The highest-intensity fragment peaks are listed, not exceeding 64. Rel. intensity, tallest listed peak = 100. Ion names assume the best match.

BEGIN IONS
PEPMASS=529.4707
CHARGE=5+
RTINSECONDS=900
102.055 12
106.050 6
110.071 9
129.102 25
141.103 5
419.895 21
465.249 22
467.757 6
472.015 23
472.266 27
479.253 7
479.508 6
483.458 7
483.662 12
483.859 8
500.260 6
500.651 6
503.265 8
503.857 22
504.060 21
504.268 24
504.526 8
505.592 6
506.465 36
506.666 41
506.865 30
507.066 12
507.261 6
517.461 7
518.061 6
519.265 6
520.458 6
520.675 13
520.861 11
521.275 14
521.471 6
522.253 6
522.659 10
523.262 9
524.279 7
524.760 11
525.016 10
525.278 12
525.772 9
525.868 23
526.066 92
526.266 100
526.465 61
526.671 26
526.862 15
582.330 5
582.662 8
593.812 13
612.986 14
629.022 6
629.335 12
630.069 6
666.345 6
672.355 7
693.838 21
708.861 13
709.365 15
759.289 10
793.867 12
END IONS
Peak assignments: [(465.249, "y7 2+"), (593.812, "y9 2+ +EK"), (629.335, "y10 2+ +A"), (419.895, "y10 3+"), (629.022, "y15 3+"), (483.458, "y19 5+"), (506.465, "y20 5+ +D"), (759.289, "b6"), (522.253, "b8 2+ +KR"), (693.838, "b11 2+ +ITE"), (793.867, "b13 2+ +AE"), (525.868, "p-H2O 5+"), (526.066, "p-NH3 5+"), (102.055, "E immonium"), (483.662, "y19 5+ iso1"), (483.859, "y19 5+ iso2"), (506.666, "y20 5+ iso1"), (506.865, "y20 5+ iso2"), (507.066, "y20 5+ iso3"), (526.266, "p-NH3 5+ iso1"), (526.465, "p-NH3 5+ iso2")]
Proposed peptide: DDRNEEKRITEAEKNERVQRQ
Estimated confidence: 90%
Runners-up: n/a
Modified residues: none
Chemical formula: C105H179N39O41
Calculated monoisotopic mass: 2642.3121 Da
Explained intensity: 54%
Bonds covered: 8 of 20
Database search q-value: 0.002
From protein: Ezrin (EZR, P15311)
Organism: Homo sapiens

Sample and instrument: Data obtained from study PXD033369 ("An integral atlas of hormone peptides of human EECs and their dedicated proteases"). Taxonomy: Homo sapiens. The sample: genotype: CPE knockout. Keep in mind that nobody digested this sample with a protease before measuring it. The peptides were measured on Orbitrap Exploris 480.